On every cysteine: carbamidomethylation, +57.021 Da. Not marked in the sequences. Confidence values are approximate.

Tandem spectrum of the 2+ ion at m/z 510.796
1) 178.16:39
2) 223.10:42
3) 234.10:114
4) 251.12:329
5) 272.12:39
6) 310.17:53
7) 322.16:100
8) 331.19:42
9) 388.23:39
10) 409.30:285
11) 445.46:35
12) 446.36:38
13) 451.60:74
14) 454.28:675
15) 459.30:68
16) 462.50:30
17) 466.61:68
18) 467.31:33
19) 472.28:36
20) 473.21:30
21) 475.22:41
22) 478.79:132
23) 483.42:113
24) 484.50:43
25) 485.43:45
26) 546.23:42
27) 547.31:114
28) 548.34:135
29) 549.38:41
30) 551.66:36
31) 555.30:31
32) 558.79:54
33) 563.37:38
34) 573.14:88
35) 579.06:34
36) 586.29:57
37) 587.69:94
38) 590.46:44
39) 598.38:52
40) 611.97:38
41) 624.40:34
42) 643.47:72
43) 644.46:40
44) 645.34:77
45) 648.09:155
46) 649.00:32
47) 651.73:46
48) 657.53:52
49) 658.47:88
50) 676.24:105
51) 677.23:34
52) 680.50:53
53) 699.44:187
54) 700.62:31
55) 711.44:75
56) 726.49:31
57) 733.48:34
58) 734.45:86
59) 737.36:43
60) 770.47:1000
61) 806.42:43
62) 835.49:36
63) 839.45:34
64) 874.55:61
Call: LHALYLYK, probability 99%
Formula: C51H77N11O11 | Bonds covered: 7 of 7 | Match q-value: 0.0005
Peak labels:
1) 178.16:39 unknown
2) 223.10:42 a2
3) 234.10:114 b2-17
4) 251.12:329 b2
5) 272.12:39 unknown
6) 310.17:53 y2
7) 322.16:100 b3
8) 331.19:42 unknown
9) 388.23:39 unknown
10) 409.30:285 unknown
11) 445.46:35 unknown
12) 446.36:38 unknown
13) 451.60:74 unknown
14) 454.28:675 y7^2
15) 459.30:68 unknown
16) 462.50:30 unknown
17) 466.61:68 unknown
18) 467.31:33 unknown
19) 472.28:36 unknown
20) 473.21:30 unknown
21) 475.22:41 unknown
22) 478.79:132 unknown
23) 483.42:113 unknown
24) 484.50:43 unknown
25) 485.43:45 unknown
26) 546.23:42 unknown
27) 547.31:114 unknown
28) 548.34:135 unknown
29) 549.38:41 unknown
30) 551.66:36 unknown
31) 555.30:31 unknown
32) 558.79:54 unknown
33) 563.37:38 unknown
34) 573.14:88 unknown
35) 579.06:34 unknown
36) 586.29:57 y4
37) 587.69:94 unknown
38) 590.46:44 unknown
39) 598.38:52 b5
40) 611.97:38 unknown
41) 624.40:34 unknown
42) 643.47:72 unknown
43) 644.46:40 unknown
44) 645.34:77 unknown
45) 648.09:155 unknown
46) 649.00:32 unknown
47) 651.73:46 unknown
48) 657.53:52 unknown
49) 658.47:88 unknown
50) 676.24:105 unknown
51) 677.23:34 unknown
52) 680.50:53 unknown
53) 699.44:187 y5
54) 700.62:31 y5 iso1
55) 711.44:75 b6
56) 726.49:31 unknown
57) 733.48:34 unknown
58) 734.45:86 unknown
59) 737.36:43 unknown
60) 770.47:1000 y6
61) 806.42:43 unknown
62) 835.49:36 unknown
63) 839.45:34 unknown
64) 874.55:61 b7

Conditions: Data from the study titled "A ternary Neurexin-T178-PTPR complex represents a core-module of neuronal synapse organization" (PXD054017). Species in the dataset: Mus musculus and Rattus norvegicus. Sample details: material: brain membrane fraction; treatment: affinity purification with anti-NRX1-3; method: Orbitrap Elite, CID top10. Protease used: trypsin. The peptide ions were fragmented by CID. Fragments were measured at unit resolution, so match them within 0.5 m/z.